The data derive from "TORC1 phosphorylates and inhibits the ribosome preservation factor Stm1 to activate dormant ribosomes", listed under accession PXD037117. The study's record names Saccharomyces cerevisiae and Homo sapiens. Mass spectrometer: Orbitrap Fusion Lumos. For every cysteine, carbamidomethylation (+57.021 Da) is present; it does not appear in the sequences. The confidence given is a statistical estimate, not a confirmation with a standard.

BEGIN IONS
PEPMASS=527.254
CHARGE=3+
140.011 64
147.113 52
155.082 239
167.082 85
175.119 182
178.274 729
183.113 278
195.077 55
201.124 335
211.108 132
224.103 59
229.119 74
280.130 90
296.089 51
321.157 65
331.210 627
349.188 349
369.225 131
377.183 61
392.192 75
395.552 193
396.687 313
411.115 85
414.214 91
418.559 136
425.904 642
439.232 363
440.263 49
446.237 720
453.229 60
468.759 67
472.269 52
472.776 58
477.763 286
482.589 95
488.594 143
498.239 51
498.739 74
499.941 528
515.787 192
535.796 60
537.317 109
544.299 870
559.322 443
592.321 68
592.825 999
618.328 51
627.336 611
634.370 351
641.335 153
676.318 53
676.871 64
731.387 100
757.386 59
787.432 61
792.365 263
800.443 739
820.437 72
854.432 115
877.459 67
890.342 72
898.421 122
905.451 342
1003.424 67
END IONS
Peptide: EVS[Phospho]PGSRDILDGVR
Match confidence: 0.99
Modifications: phosphorylation on S3
Molecular formula: C62H107N20O26P
Cleavages seen: 10 of 13
Precursor neutral mass: 1578.740 Da
Residues the ladder does not order: E1-V2, D8-I9, G12-V13
Assignments: 155.082 -> PG internal, 175.119 -> y1, 201.124 -> a2, 211.108 -> b2-H2O, 229.119 -> b2, 331.210 -> y3, 395.552 -> y11+++, 446.237 -> y4, 472.269 -> y8++, 472.776 -> y8++ isotope, 515.787 -> y9++, 544.299 -> y10++, 559.322 -> y5, 592.825 -> y11++, 627.336 -> y12-H3PO4++, 676.318 -> y12++, 676.871 -> y13-H3PO4++, 787.432 -> y7, 890.342 -> b8-H2O, 1003.424 -> b9-H2O